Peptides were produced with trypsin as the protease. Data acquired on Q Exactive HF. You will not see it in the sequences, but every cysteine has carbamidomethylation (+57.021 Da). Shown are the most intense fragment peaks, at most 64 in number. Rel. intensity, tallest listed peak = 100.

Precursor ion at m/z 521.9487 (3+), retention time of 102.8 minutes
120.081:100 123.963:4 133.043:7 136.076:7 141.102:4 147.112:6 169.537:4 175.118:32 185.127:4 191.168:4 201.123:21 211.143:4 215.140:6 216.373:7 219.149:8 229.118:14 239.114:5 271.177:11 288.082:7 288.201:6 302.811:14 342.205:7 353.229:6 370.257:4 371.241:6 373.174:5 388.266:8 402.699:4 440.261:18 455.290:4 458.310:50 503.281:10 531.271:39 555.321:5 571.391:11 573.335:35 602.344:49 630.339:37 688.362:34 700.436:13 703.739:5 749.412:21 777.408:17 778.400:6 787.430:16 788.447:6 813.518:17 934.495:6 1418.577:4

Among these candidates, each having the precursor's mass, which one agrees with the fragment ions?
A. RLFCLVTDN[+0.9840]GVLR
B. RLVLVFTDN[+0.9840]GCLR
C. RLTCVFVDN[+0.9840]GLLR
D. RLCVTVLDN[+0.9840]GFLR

Option C.

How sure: 0.99
Matched peaks: y1 +R at 175.12, y2 +L at 288.20, y4 +GL at 458.31, y5 +N[+0.9840] at 573.34, y6 +D at 688.36, y7 +V at 787.43, y8 +F at 934.50, b3 +RLT at 371.24, b4 +C at 531.27, b5 +V at 630.34, b6 +F at 777.41, y2-NH3 at 271.18, b3-H2O at 353.23, a5 at 602.34, a6 at 749.41, internal-LT at 215.14, internal-DN[+0.9840]G at 288.08, immonium F at 120.08, immonium C(cam) at 133.04